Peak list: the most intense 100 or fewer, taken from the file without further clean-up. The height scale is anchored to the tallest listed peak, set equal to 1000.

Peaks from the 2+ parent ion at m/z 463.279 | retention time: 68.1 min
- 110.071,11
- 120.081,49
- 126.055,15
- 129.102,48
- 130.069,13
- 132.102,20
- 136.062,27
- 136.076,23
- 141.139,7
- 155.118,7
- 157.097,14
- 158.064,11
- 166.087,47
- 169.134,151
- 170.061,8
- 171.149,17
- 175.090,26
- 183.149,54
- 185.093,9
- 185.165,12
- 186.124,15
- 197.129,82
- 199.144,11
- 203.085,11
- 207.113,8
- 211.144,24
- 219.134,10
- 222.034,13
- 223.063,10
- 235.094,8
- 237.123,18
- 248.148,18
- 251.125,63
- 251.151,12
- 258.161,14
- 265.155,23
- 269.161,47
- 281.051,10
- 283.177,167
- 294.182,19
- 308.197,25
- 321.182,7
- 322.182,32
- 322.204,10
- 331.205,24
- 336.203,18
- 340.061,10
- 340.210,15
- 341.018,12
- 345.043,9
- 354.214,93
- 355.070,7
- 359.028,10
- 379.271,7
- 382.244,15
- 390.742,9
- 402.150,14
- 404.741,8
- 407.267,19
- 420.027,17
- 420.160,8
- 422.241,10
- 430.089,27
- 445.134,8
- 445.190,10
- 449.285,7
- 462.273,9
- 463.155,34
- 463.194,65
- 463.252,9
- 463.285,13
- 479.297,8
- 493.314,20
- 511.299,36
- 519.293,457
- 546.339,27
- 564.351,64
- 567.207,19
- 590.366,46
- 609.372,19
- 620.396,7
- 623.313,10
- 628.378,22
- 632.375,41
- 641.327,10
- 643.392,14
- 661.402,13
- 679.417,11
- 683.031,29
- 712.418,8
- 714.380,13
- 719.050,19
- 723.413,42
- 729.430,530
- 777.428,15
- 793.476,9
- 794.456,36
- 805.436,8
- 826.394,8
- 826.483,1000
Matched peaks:
166.09,y1 +F
237.12,y2 +A
422.24,y4 +GK
519.29,y5 +P
632.38,y6 +L
729.43,y7 +P
826.48,y8 +P
197.13,b2 +VP
294.18,b3 +P
407.27,b4 +L
169.13,a2
379.27,a4
183.15,int. PL-CO
186.12,int. GK
211.14,int. PL
283.18,int. PGK
308.20,int. PPL
354.21,int. PGKA
462.27,int. PPLPG
493.31,int. PLPGK
564.35,int. PLPGKA
590.37,int. PPLPGK
120.08,imm(F)
Top hit: VPPLPGKAF (very high)
Modified residues: none; Chemical formula: C46H72N10O10; Share of listed intensity explained: 69%; Neutral mass: 924.543 Da
Probably mixed in: MANGAVIHL, charge 2, m/z 463.25; its peaks: y1 132.10, b2 203.09, y2 269.16, y3 382.24, b5 445.19, y6 609.37, y7 723.41, y8 794.46

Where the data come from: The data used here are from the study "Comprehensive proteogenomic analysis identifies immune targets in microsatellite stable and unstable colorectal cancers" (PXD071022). The sample is from Homo sapiens. These are peptides measured without any protease digest. MS used: Orbitrap Ascend.